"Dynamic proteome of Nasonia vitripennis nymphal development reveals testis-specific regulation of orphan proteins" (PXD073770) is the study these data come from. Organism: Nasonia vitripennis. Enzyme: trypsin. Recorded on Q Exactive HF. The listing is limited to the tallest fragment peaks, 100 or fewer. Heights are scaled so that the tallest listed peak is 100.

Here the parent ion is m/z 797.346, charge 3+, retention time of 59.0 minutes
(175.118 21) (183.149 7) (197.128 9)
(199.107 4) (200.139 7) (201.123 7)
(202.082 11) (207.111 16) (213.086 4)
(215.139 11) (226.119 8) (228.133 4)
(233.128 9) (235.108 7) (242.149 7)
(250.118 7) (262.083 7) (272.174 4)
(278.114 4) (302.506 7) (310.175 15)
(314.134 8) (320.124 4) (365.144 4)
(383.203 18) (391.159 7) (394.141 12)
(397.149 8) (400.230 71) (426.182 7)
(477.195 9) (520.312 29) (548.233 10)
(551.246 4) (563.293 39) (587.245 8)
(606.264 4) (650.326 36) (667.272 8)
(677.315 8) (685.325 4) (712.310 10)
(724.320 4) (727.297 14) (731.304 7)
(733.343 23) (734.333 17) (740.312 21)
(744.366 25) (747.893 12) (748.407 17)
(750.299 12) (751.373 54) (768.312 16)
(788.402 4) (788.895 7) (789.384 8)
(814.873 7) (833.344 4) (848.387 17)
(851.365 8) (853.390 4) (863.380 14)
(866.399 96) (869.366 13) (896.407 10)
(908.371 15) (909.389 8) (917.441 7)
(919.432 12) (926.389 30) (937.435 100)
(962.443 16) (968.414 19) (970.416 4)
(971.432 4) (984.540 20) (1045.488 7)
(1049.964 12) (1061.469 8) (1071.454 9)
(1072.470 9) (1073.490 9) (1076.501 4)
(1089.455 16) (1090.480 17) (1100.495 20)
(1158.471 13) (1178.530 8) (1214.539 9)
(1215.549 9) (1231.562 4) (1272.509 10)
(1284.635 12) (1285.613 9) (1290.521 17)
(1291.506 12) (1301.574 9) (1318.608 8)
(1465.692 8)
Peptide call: TPDYAGYTGYSNYADTSYPQR
Match probability: 0.99
Chemical formula: C106H144N26O38
Backbone bonds with an ion: 17 of 20
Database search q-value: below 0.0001
Observed mass: 2389.016 Da
Order not fixed by the main ion series: T1-P2, G6-Y7, P19-Q20
Peaks accounted for: 175.118 is y1, 400.230 is y3, 563.293 is y4, 650.326 is y5, 751.373 is y6, 866.399 is y7, 937.435 is y8, 1100.495 is y9, 1214.539 is y10, 1301.574 is y11, 199.107 is b2, 314.134 is b3, 477.195 is b4, 548.233 is b5, 768.312 is b7, 869.366 is b8, 926.389 is b9, 1089.455 is b10, 1290.521 is b12, 383.203 is y3-NH3, 848.387 is y7-H2O, 919.432 is y8-H2O, 587.245 is b6-H2O, 750.299 is b7-H2O, 908.371 is b9-H2O, 1158.471 is b11-H2O, 1272.509 is b12-H2O, 202.082 is internal-SN, 207.111 is internal-YA-CO, 213.086 is internal-PD, 226.119 is internal-PQ, 235.108 is internal-YA, 250.118 is internal-NY-CO, 278.114 is internal-NY, 365.144 is internal-YSN, 667.272 is internal-PDYAGY, 1215.549 is y10 13C